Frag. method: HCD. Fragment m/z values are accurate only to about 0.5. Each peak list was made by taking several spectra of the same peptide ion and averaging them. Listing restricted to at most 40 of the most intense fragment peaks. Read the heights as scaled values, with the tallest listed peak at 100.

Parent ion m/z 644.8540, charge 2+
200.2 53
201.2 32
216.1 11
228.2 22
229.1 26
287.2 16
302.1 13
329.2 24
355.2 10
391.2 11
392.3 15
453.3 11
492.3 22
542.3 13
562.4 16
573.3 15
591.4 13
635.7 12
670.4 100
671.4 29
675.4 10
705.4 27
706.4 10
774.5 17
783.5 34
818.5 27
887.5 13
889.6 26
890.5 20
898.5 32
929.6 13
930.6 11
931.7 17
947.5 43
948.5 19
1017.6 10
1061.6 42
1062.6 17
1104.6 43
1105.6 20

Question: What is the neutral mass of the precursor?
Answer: Neutral mass = 2 × (m/z − 1.00728) = 1287.693 Da.

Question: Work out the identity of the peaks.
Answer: {"b4 or y3": 329.2, "b6-H2O": 453.3, "y4": 492.3, "y5-H2O": 573.3, "y5": 591.4, "precursor-H2O++": 635.7, "y6": 705.4, "y6 M+1": 706.4, "y7": 818.5, "y8": 889.6, "y10": 1017.6, "y11": 1104.6, "y11 M+1": 1105.6}

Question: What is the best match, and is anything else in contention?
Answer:
* ALSGAALNVYPGR (very strong)

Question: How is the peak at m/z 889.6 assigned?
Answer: The identity of the m/z 889.6 peak is y8: the last 8 residues (ALNVYPGR), charge 1+.

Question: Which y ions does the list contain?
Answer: y4, y5, y6, y7, y8, y10 and y11.

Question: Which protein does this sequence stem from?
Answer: Ribose import ATP-binding protein RbsA (rbsA, P04983), residues 19 to 31.